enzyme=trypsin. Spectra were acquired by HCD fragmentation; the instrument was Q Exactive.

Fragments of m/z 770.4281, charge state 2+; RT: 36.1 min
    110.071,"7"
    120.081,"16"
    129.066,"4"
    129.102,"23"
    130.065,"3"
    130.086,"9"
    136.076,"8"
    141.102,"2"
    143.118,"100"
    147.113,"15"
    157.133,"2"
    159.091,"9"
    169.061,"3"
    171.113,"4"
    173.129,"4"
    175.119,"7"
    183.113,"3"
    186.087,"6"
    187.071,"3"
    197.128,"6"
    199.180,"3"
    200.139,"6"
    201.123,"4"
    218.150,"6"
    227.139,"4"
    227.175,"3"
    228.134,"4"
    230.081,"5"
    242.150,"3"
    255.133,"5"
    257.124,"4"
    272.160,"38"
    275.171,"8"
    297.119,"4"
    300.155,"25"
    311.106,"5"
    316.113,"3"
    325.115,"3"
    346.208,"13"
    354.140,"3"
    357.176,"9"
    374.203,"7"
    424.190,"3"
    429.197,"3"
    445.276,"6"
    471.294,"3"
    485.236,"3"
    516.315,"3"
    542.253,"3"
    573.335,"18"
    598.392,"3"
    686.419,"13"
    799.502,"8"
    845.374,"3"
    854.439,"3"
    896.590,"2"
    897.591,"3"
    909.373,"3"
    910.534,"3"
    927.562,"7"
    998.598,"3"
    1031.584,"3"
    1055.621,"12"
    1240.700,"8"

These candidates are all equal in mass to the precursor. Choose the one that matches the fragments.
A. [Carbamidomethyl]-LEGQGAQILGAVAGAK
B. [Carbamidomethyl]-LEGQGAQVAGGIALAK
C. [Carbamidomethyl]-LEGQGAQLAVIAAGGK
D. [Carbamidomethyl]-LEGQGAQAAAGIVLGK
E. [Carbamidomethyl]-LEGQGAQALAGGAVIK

A, [Carbamidomethyl]-LEGQGAQILGAVAGAK.

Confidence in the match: 85%
Identified fragments: internal-GA at 129.066; y1-H2O at 129.102; y1-NH3 at 130.086; a1 at 143.118; y1 at 147.113; internal-EG-H2O at 169.061; b1 at 171.113; internal-GQ at 186.087; internal-EG at 187.071; internal-IL-CO at 199.180; y2-H2O at 200.139; y2-NH3 at 201.123; y2 at 218.150; internal-IL at 227.175; internal-GAV at 228.134; internal-QI at 242.150; internal-QGA at 257.124; a2 at 272.160; y3 at 275.171; b2 at 300.155; y4 at 346.208; b3 at 357.176; y5 at 445.276; b4 at 485.236; y6 at 516.315; b5 at 542.253; y7 at 573.335; y8 at 686.419; y9 at 799.502; b8 at 854.439; y10-NH3 at 910.534; y10 at 927.562; y11 at 998.598; y12 at 1055.621; y14 at 1240.700